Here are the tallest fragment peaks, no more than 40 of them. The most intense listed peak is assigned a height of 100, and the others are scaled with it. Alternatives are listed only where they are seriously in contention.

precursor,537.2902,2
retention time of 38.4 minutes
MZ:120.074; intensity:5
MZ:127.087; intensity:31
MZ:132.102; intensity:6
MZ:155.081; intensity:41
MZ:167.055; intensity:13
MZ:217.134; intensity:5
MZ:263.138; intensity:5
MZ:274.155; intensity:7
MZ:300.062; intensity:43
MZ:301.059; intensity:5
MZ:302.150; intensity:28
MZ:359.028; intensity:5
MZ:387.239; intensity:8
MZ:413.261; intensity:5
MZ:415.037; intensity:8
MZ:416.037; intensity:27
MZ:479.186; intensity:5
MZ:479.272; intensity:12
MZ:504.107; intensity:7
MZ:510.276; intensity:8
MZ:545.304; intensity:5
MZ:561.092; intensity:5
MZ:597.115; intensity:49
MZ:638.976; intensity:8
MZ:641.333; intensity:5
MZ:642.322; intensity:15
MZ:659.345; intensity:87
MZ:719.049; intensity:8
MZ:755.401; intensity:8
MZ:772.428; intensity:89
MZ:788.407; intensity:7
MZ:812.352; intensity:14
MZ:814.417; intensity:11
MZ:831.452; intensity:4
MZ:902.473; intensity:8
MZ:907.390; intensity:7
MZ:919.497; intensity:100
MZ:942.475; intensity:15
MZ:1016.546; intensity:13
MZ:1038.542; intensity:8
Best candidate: GPFINREQL (confident)
Formula: C48H76N14O14 | Calculated monoisotopic mass: 1072.5665 Da | Precursor error: -0.6 ppm | Explained intensity: 63% | Bond coverage: 7 of 8 | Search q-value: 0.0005 | Protein: S1 RNA-binding domain-containing protein 1 (SRBD1, Q8N5C6) | Protein's organism: Homo sapiens
Peaks accounted for: 132.102 is y1 | 545.304 is y4 | 659.345 is y5 | 772.428 is y6 | 919.497 is y7 | 1016.546 is y8 | 155.081 is b2 | 302.150 is b3 | 814.417 is b7 | 942.475 is b8 | 641.333 is y5-H2O | 642.322 is y5-NH3 | 755.401 is y6-NH3 | 902.473 is y7-NH3 | 127.087 is a2 | 274.155 is a3

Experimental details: Organism: Homo sapiens. Experimental condition: strain: C1R.B*07:02; material: B-lymphoblastoid cells; genotype: transfected with HLA-B*07:02; treatment: uninfected; extract: HLA class I peptides immunopurified with W6/32 antibody; fraction: pool 7. Sample preparation did not include digestion with a protease. MS used: Q Exactive.